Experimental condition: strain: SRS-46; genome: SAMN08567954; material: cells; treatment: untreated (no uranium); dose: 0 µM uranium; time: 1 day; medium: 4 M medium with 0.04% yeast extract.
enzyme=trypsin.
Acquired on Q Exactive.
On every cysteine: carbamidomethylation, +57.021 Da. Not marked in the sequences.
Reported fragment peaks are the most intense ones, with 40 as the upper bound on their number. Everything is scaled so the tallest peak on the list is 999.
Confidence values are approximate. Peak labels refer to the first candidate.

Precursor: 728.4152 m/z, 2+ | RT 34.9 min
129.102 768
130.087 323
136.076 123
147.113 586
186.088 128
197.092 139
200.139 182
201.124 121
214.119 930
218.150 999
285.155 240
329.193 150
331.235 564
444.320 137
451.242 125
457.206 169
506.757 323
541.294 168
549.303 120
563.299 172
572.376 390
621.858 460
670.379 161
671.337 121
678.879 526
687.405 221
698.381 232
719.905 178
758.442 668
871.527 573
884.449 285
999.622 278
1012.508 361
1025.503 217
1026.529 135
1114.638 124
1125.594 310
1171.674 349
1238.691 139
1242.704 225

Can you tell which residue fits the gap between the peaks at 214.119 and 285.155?
It works out to 71.036, which fits alanine (A) (residue mass 71.037).

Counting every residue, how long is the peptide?
The peptide has 14 residues.

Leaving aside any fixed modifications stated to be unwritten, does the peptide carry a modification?
No, none to report.

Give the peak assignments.
129.102: y1-H2O
130.087: y1-NH3
147.113: y1
186.088: int(NA)
197.092: b2-NH3
200.139: y2-H2O
201.124: y2-NH3
214.119: b2
218.150: y2
285.155: b3
331.235: y3
444.320: y4
457.206: b5
506.757: b10++
563.299: b11++
572.376: y5
621.858: y12++
670.379: y6-NH3
678.879: y13++
687.405: y6
698.381: b7
719.905: precursor-NH3++
758.442: y7
871.527: y8
884.449: b9
999.622: y9
1012.508: b10
1114.638: y10
1125.594: b11
1171.674: y11
1242.704: y12

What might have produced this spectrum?
VNAGDKLADQLLAK [0.99]

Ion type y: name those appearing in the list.
y1, y2, y3, y4, y5, y6, y7, y8, y9, y10, y11, y12 and y13.

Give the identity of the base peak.
The peak at m/z 218.150 belongs to y2, i.e. the last 2 residues (AK), charge 1+.